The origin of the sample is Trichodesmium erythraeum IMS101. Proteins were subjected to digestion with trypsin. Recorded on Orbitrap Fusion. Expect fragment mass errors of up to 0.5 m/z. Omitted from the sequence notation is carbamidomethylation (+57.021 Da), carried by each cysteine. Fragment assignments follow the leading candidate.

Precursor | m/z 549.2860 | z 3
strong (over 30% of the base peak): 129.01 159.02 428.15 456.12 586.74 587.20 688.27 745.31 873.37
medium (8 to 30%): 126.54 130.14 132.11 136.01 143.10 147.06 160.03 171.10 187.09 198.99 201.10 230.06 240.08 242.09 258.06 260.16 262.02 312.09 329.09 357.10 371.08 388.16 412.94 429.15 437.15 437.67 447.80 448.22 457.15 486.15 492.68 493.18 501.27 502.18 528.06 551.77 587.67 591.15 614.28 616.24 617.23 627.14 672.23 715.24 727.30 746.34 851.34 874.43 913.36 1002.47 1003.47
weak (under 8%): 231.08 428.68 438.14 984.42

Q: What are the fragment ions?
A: 147.06 = y_1+, 260.16 = y_2+, 388.16 = y_3+, 501.27 = y_4+, 745.31 = y_6+, 873.37 = y_7+, 437.15 = y_7++, 1002.47 = y_8+, 551.77 = y_9++, 586.74 = y_10++, 715.24 = y_12++, 129.01 = y_1-H2O+, 242.09 = y_2-H2O+, 727.30 = y_6-H2O+, 428.15 = y_7-H2O++, 984.42 = y_8-H2O+, 198.99 = b_2-H2O+, 456.12 = b_4-H2O+, 616.24 = y_5+ or a_6+, 159.02 = imm. W, 457.15 = b_4-H2O+ iso1, 746.34 = y_6+ iso1, 874.43 = y_7+ iso1, 1003.47 = y_8+ iso1

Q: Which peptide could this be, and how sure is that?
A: ESAWAVEKEDIQIK - 99%